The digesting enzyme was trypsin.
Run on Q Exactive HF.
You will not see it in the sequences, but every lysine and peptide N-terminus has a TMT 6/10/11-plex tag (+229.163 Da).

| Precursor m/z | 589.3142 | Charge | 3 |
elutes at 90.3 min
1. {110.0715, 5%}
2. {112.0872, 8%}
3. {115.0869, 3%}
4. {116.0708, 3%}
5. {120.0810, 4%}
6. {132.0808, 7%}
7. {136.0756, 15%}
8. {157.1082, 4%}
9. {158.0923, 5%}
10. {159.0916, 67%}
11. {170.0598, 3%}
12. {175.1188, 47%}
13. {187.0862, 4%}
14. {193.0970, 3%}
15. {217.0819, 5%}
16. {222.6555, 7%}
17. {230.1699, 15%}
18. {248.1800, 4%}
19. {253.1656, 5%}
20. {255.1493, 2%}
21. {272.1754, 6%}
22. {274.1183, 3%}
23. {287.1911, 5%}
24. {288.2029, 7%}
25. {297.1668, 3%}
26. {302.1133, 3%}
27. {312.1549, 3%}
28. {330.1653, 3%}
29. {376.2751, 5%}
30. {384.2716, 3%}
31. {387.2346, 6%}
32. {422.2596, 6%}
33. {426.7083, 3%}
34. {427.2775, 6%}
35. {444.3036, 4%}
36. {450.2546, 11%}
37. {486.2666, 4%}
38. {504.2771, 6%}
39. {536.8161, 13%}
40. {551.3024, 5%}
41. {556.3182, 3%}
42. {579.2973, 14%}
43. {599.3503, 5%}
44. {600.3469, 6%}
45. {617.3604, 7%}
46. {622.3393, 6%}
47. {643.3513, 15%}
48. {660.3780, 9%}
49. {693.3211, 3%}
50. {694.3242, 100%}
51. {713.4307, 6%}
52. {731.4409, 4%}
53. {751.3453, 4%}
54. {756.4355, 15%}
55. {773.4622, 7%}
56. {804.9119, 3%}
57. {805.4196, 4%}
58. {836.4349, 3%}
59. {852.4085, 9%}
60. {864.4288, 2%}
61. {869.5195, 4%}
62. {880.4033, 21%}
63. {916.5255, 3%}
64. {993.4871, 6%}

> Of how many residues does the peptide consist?
12 amino acid residues.

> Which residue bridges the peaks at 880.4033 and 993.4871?
That is a gap of 113.0838, so it matches leucine or isoleucine (L/I) (residue mass 113.0841).

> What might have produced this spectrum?
1) GYEDWLLSEIRR	very high, 99%

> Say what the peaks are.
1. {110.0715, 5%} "unassigned"
2. {112.0872, 8%} "imm R-NH3"
3. {115.0869, 3%} "unassigned"
4. {116.0708, 3%} "unassigned"
5. {120.0810, 4%} "unassigned"
6. {132.0808, 7%} "unassigned"
7. {136.0756, 15%} "imm Y"
8. {157.1082, 4%} "y1-H2O"
9. {158.0923, 5%} "y1-NH3"
10. {159.0916, 67%} "imm W"
11. {170.0598, 3%} "unassigned"
12. {175.1188, 47%} "y1"
13. {187.0862, 4%} "unassigned"
14. {193.0970, 3%} "unassigned"
15. {217.0819, 5%} "int(SE)"
16. {222.6555, 7%} "y3++"
17. {230.1699, 15%} "tag ion"
18. {248.1800, 4%} "unassigned"
19. {253.1656, 5%} "unassigned"
20. {255.1493, 2%} "unassigned"
21. {272.1754, 6%} "unassigned"
22. {274.1183, 3%} "int(DW-CO)"
23. {287.1911, 5%} "b1"
24. {288.2029, 7%} "unassigned"
25. {297.1668, 3%} "unassigned"
26. {302.1133, 3%} "int(DW)"
27. {312.1549, 3%} "int(LSE-H2O)"
28. {330.1653, 3%} "int(LSE)"
29. {376.2751, 5%} "unassigned"
30. {384.2716, 3%} "unassigned"
31. {387.2346, 6%} "y6++"
32. {422.2596, 6%} "a2"
33. {426.7083, 3%} "unassigned"
34. {427.2775, 6%} "y3-NH3"
35. {444.3036, 4%} "y3"
36. {450.2546, 11%} "b2"
37. {486.2666, 4%} "int(SEIR)"
38. {504.2771, 6%} "unassigned"
39. {536.8161, 13%} "y8++"
40. {551.3024, 5%} "a3"
41. {556.3182, 3%} "y4-NH3"
42. {579.2973, 14%} "b3"
43. {599.3503, 5%} "unassigned"
44. {600.3469, 6%} "unassigned"
45. {617.3604, 7%} "unassigned"
46. {622.3393, 6%} "unassigned"
47. {643.3513, 15%} "y5-NH3"
48. {660.3780, 9%} "y5"
49. {693.3211, 3%} "unassigned"
50. {694.3242, 100%} "b4"
51. {713.4307, 6%} "unassigned"
52. {731.4409, 4%} "unassigned"
53. {751.3453, 4%} "unassigned"
54. {756.4355, 15%} "y6-NH3"
55. {773.4622, 7%} "y6"
56. {804.9119, 3%} "unassigned"
57. {805.4196, 4%} "unassigned"
58. {836.4349, 3%} "unassigned"
59. {852.4085, 9%} "a5"
60. {864.4288, 2%} "unassigned"
61. {869.5195, 4%} "y7-NH3"
62. {880.4033, 21%} "b5"
63. {916.5255, 3%} "unassigned"
64. {993.4871, 6%} "b6"